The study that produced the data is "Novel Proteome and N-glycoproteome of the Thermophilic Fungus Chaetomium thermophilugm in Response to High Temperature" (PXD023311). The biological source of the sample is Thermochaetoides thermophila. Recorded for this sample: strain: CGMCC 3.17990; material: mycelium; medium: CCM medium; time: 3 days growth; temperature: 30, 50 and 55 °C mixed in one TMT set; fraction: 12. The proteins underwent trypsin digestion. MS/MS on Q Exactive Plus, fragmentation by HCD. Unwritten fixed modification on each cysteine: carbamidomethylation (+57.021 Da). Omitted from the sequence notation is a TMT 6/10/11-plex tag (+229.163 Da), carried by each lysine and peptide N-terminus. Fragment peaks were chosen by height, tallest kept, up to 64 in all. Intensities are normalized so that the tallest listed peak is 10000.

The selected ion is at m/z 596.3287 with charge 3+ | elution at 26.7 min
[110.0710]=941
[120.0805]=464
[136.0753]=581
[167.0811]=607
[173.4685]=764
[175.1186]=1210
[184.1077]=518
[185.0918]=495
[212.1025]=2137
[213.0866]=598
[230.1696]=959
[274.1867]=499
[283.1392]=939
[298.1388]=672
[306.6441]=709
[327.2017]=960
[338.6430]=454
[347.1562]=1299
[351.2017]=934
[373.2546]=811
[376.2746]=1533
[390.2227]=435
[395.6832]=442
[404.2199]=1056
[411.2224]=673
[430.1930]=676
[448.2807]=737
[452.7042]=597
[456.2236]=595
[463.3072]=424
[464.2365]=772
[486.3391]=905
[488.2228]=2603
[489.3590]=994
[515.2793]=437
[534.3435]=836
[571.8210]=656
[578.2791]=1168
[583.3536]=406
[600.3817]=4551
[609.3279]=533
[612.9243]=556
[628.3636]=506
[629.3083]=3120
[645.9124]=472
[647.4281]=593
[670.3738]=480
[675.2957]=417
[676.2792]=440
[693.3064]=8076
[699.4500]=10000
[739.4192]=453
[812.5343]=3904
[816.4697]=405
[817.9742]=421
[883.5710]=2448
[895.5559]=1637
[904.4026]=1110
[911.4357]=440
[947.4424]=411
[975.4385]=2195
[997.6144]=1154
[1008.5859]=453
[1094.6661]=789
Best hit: SM(ox)NDPNAIVNLVVR
Estimated confidence: high
Formula: C73[13C]4H132N21[15N]O24S | Theoretical neutral mass: 1785.9610 Da | Bonds covered: 12 of 13 | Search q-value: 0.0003 | From protein: Survival factor 1 (CTHT_0031420, G0S4L4) | Measured neutral mass: 1785.964 Da
Annotation:
[110.0710]=941 (none)
[120.0805]=464 (none)
[136.0753]=581 (none)
[167.0811]=607 (none)
[173.4685]=764 (none)
[175.1186]=1210 (y1)
[184.1077]=518 (internal-PN-CO)
[185.0918]=495 (internal-DP-CO)
[212.1025]=2137 (internal-PN)
[213.0866]=598 (internal-DP)
[230.1696]=959 (cleaved tag)
[274.1867]=499 (y2)
[283.1392]=939 (internal-PNA)
[298.1388]=672 (none)
[306.6441]=709 (none)
[327.2017]=960 (internal-IVN)
[338.6430]=454 (none)
[347.1562]=1299 (none)
[351.2017]=934 (none)
[373.2546]=811 (y3)
[376.2746]=1533 (none)
[390.2227]=435 (none)
[395.6832]=442 (none)
[404.2199]=1056 (none)
[411.2224]=673 (none)
[430.1930]=676 (none)
[448.2807]=737 (none)
[452.7042]=597 (none)
[456.2236]=595 (none)
[463.3072]=424 (none)
[464.2365]=772 (b2)
[486.3391]=905 (y4)
[488.2228]=2603 (none)
[489.3590]=994 (none)
[515.2793]=437 (none)
[534.3435]=836 (none)
[571.8210]=656 (none)
[578.2791]=1168 (b3)
[583.3536]=406 (y5-NH3)
[600.3817]=4551 (y5)
[609.3279]=533 (none)
[612.9243]=556 (none)
[628.3636]=506 (none)
[629.3083]=3120 (b4-CH4SO)
[645.9124]=472 (none)
[647.4281]=593 (none)
[670.3738]=480 (none)
[675.2957]=417 (b4-H2O)
[676.2792]=440 (b4-NH3)
[693.3064]=8076 (b4)
[699.4500]=10000 (y6)
[739.4192]=453 (none)
[812.5343]=3904 (y7)
[816.4697]=405 (none)
[817.9742]=421 (none)
[883.5710]=2448 (y8)
[895.5559]=1637 (none)
[904.4026]=1110 (b6)
[911.4357]=440 (b7-CH4SO)
[947.4424]=411 (a7)
[975.4385]=2195 (b7)
[997.6144]=1154 (y9)
[1008.5859]=453 (none)
[1094.6661]=789 (y10)